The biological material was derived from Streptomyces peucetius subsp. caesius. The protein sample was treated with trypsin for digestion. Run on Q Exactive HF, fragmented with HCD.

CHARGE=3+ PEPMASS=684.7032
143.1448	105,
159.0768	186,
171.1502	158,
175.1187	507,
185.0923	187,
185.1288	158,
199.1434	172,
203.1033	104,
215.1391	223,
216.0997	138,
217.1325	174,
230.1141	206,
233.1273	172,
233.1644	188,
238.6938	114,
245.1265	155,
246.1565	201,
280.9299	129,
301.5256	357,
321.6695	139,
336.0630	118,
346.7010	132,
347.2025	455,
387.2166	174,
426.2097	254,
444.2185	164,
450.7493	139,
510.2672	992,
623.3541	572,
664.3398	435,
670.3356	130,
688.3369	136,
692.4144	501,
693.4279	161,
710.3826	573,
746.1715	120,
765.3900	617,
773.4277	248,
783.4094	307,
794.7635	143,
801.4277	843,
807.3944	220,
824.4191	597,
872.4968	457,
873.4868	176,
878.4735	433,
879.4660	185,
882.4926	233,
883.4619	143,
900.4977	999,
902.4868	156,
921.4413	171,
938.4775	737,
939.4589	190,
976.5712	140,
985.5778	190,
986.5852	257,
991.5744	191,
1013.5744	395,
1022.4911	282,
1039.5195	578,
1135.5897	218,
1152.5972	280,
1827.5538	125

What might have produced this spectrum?
ETGRPFLVLTNNSIYTAR, probability 0.99

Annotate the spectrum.
159.0768 is int(TG) | 175.1187 is y1 | 203.1033 is a2 | 215.1391 is int(LT) | 216.0997 is int(TN) | 217.1325 is int(PF-CO) | 245.1265 is int(PF) | 246.1565 is y2 | 347.2025 is y3 | 426.2097 is b4-H2O | 444.2185 is b4 | 450.7493 is b8^2 | 510.2672 is y4 | 623.3541 is y5 | 670.3356 is b6-H2O | 688.3369 is b6 | 710.3826 is y6 | 773.4277 is a7 | 783.4094 is b7-H2O | 801.4277 is b7 | 807.3944 is y7-NH3 | 824.4191 is y7 | 872.4968 is a8 | 882.4926 is b8-H2O | 883.4619 is b8-NH3 | 900.4977 is b8 | 902.4868 is y16-H2O^2 | 921.4413 is y8-NH3 | 938.4775 is y8 | 985.5778 is a9 | 1013.5744 is b9 | 1022.4911 is y9-NH3 | 1039.5195 is y9 | 1135.5897 is y10-NH3 | 1152.5972 is y10

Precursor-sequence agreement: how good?
The deviation from the calculated m/z of 684.7006 is +3.8 ppm.

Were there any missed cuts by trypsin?
The peptide contains none.

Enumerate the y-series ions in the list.
y1, y2, y3, y4, y5, y6, y7, y8, y9 and y10.